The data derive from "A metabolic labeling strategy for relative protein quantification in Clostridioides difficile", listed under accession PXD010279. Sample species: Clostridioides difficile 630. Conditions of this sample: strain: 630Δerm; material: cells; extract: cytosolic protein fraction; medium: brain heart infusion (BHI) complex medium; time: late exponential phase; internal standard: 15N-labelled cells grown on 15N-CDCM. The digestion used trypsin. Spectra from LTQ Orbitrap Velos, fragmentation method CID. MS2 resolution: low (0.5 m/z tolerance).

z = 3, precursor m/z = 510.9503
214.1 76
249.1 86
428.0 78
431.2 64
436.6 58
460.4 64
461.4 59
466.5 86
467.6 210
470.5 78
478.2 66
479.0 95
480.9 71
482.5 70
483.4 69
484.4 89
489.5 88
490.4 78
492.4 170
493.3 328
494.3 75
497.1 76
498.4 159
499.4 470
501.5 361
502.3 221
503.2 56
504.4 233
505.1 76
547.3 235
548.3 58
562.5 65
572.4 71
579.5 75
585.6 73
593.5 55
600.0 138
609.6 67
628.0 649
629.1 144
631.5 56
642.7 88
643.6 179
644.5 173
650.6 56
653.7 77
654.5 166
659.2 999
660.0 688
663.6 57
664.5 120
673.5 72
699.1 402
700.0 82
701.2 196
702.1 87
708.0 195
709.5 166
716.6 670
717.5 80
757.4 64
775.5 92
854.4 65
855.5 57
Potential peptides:
  VNGEKVEDLSTIVK | 99%
Modifications: none
Formula: C66H115N17O24
Calculated monoisotopic mass: 1529.8301 Da
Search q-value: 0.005
Protein match: Tyrosine--tRNA ligase (tyrS, Q18C40)
Protein positions: 369-382
Species: Clostridioides difficile
Measured neutral mass: 1529.829 Da
Order taken from the database: G3-E7, D8-L9, T11-I12, V13-K14
Identified fragments:
y12(2+) 659.2
y13(2+) 716.6
y5 547.3
b12(2+) 643.6
y7 775.5
b2 214.1
y4 460.4
y5 iso1 548.3